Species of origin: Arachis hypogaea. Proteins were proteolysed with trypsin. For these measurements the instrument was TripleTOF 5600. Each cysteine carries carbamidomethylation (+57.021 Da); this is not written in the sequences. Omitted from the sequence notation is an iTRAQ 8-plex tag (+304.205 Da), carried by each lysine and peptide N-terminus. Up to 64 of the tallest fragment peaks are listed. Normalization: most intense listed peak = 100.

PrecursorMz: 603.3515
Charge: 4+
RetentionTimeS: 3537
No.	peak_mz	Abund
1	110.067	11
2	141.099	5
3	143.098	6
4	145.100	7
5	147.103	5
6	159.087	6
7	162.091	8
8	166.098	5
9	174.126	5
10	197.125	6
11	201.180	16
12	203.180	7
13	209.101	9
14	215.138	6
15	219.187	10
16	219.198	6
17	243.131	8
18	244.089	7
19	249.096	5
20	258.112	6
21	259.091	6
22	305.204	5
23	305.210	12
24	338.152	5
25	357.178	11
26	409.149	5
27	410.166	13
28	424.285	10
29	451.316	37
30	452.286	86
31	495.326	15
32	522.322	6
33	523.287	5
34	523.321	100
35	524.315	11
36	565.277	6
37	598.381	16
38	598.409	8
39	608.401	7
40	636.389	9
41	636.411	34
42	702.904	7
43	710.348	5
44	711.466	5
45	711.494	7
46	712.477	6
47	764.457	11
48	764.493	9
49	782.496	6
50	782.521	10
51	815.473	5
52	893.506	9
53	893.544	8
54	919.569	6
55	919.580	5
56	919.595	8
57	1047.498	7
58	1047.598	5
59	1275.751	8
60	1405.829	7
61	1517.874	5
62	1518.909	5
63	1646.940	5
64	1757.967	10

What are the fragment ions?
y1	451.32
y2	598.38
y3	711.47
y4	782.50
y5	919.57
y8	1275.75
y9++	702.90
y10	1517.87
b1	452.29
b2	523.32
b3	636.41
b4	764.46
b5	893.51
y12-NH3	1757.97
a1	424.29
a2	495.33
a3	608.40
internal-QE	258.11
internal-LEN	357.18

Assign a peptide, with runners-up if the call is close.
FAIQELENLEHALFK, probability 99%